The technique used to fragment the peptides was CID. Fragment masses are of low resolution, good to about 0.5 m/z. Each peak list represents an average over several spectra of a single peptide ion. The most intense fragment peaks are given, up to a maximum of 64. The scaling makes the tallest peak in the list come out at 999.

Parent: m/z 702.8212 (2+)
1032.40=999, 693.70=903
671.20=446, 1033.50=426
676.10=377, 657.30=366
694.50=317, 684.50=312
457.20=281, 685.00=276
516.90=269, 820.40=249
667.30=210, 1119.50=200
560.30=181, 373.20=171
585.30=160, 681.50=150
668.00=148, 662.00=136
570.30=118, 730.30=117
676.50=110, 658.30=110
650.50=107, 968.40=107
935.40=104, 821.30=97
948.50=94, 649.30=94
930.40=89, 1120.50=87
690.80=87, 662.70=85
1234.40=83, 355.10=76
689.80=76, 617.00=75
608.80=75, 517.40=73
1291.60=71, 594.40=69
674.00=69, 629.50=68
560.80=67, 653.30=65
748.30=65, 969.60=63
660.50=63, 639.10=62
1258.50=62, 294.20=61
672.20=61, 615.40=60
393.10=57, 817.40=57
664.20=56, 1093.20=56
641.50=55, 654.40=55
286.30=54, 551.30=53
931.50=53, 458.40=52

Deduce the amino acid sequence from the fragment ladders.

The neutral mass calculated from the precursor m/z 702.8212 and charge 2+ is 1403.628 Da.

y ions: C-terminus first, starting mass water plus a proton (19.018):
y2 294.20: +275.18 = possibly F + K/Q, or K/Q + M(+15.99) (order not shown)
y3 457.20: +163.00 = Y
y4 570.30: +113.10 = L/I
y5 657.30: +87.00 = S
y6 820.40: +163.10 = Y
y7 935.40: +115.00 = D
y8 1032.40: +97.00 = P
y9 1119.50: +87.10 = S
y10 1234.40: +114.90 = D
y11 1291.60: +57.20 = G
Going from the last y ion to the whole peptide (MH+): 113.04 = L/I

Stepping through the b ions from the N-terminus, beginning from a proton (1.007):
b 373.20: +372.19 = tentatively W + W
b 585.30: +212.10 = possibly D + P, or L/I + V (order not shown)
b 748.30: +163.00 = Y
b 948.50: +200.20 = possibly A + E, or C + P, or L/I + S, or T + V (order not shown)
b 1258.50: +310.00 = possibly F + Y, or M(+15.99) + Y (order not shown)
What is left from the last b ion to MH+ less water: 128.12 = K/Q

b 1258.50 plus y 294.20 differs from the neutral mass plus two protons by 147.06 = tentatively F, or M(+15.99)

From these steps alone: LGDSPDYSLY(147.06 Da)(K/Q). Any L could be I.

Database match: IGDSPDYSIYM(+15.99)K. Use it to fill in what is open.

Gap 147.06 -> M(+15.99) (147.035)
The whole peptide comes to 1403.628 Da, against 1403.628 measured.

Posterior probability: 0.99
Peak assignments: {"1032.40": "y8", "693.70": "prec-H2O^2", "1033.50": "y8 13C", "657.30": "y5", "457.20": "y3", "516.90": "y8^2", "820.40": "y6", "1119.50": "y9", "560.30": "y9^2", "373.20": "b4", "585.30": "b6", "570.30": "y4", "730.30": "b7-H2O", "658.30": "y5 13C", "935.40": "y7", "821.30": "y6 13C", "948.50": "b9", "930.40": "b9-H2O", "1120.50": "y9 13C", "1234.40": "y10", "355.10": "b4-H2O", "608.80": "y10-H2O^2", "1291.60": "y11", "748.30": "b7", "1258.50": "b11", "294.20": "y2", "817.40": "b8-H2O", "551.30": "y9-H2O^2", "931.50": "b9-H2O 13C", "458.40": "y3 13C"}